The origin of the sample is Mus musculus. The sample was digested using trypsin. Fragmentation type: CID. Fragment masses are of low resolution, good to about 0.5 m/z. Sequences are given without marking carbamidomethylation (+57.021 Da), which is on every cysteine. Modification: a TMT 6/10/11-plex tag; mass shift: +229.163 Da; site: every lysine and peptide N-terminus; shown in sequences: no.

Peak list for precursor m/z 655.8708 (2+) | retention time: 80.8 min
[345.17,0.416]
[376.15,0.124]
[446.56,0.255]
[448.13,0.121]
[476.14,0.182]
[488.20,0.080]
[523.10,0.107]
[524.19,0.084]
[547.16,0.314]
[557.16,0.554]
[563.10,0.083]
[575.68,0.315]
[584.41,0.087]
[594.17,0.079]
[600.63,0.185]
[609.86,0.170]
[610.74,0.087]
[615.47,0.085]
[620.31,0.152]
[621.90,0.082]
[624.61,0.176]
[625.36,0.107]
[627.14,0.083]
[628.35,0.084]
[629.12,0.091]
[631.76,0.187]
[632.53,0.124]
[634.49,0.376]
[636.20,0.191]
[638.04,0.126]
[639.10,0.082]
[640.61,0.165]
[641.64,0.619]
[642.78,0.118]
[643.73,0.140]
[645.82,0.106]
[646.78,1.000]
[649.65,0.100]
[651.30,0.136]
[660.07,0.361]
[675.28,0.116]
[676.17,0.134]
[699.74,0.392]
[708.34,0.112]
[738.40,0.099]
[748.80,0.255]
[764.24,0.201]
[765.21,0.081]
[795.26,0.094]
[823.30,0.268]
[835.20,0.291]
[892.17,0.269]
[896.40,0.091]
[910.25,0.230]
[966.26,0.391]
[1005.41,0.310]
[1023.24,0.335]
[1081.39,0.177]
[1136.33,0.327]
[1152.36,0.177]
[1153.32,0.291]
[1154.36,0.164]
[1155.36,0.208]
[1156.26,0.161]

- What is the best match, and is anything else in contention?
  DMALYSLLR
Estimated confidence: high

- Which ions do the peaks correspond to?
  b1 345.17, a2 448.13, b2 476.14, y4 488.20, b3 547.16, precursor-H2O++ 646.78, y5 651.30, b4 660.07, y6 764.24, y6 isotope 765.21, b5 823.30, y7 835.20, b6-H2O 892.17, b6 910.25, y8 966.26, b7 1023.24, b8 1136.33

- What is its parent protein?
  GPI-N-acetylgalactosamine transferase PGAP4 (Pgap4, Q91YV9), residues 363 to 371.

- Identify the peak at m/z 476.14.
  The peak at m/z 476.14 is the ion b2, which here means the first 2 residues (DM), charge 1+.

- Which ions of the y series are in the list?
  y4, y5, y6, y7 and y8.

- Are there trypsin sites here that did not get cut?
  No site was missed.